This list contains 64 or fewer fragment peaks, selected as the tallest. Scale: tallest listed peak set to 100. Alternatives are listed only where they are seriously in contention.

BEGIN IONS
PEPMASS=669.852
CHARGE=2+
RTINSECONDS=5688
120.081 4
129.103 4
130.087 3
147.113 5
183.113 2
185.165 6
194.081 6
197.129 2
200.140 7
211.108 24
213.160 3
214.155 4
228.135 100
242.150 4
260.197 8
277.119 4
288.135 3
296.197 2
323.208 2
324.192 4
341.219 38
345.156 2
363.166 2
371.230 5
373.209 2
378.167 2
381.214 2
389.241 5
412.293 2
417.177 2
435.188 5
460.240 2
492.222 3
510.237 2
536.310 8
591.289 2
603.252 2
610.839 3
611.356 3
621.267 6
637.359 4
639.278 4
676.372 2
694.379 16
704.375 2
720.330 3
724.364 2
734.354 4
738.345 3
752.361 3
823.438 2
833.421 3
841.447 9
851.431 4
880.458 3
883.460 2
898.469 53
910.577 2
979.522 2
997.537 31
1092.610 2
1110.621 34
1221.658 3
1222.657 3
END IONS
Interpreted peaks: y1 (147.113); y3 (373.209); y4 (460.240); y7 (883.460); b2 (228.135); y1-H2O (129.103); y1-NH3 (130.087); y8-NH3 (979.522); b2-NH3 (211.108); a2 (200.140); imm. F (120.081)
ID: NLDLYFLSPEK (prob. 75%); else NLLDYFLSPEK (prob. 25%)
These differ by one swap of neighbours.
Another precursor seems to contribute: VQLVGFGTFEIK, 2+, precursor 669.38. Ions: y2 (260.197); b3 (341.219); y3 (389.241); y4 (536.310); y5 (637.359); y6 (694.379); y7 (841.447); y8 (898.469); y9 (997.537); y10 (1110.621)

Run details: Species: Moorella thermoacetica ATCC 39073. Experimental condition: strain: ATCC 39073. Digestion: trypsin. The peptide ions were fragmented by HCD; the mass spectrometer was Orbitrap Fusion Lumos.